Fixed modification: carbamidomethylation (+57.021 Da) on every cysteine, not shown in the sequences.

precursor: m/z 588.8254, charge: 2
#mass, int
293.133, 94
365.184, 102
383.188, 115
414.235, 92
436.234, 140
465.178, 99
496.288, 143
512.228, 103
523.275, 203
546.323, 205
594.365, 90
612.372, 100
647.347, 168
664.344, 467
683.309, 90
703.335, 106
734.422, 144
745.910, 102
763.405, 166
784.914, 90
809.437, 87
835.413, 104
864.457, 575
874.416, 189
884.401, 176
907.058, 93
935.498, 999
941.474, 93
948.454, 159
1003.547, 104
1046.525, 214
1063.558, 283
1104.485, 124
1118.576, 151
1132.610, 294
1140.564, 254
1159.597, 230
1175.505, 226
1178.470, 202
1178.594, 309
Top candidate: LQATVVEGFGR 99%
Formula: C52H85N15O16
Calculated mass: 1175.6299 Da
Matched intensity: 43%
Bonds covered: 7 of 10
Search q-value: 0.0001
Taxon: Phytophthora nicotianae
Precursor neutral mass: 1175.636 Da
Interpreted peaks: {"b4": 414.235, "y4": 436.234, "y10-H2O²⁺": 523.275, "b6-H2O": 594.365, "b6": 612.372, "y6": 664.344, "y7": 763.405, "y8": 864.457, "y9": 935.498, "y10-NH3": 1046.525, "y10": 1063.558}

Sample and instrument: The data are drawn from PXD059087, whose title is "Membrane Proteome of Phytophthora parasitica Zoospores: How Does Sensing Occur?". The sample was obtained from Phytophthora nicotianae. Sample conditions: material: zoospore flagella membrane fraction; time: zoospore stage; medium: V8 liquid medium, then 2% water agar for 7 days, zoospores released in water; extract: membrane-enriched (Mem-PER), SDS-PAGE gel band in-gel tryptic digest. Protease for the digest: trypsin. The instrument used was timsTOF Pro.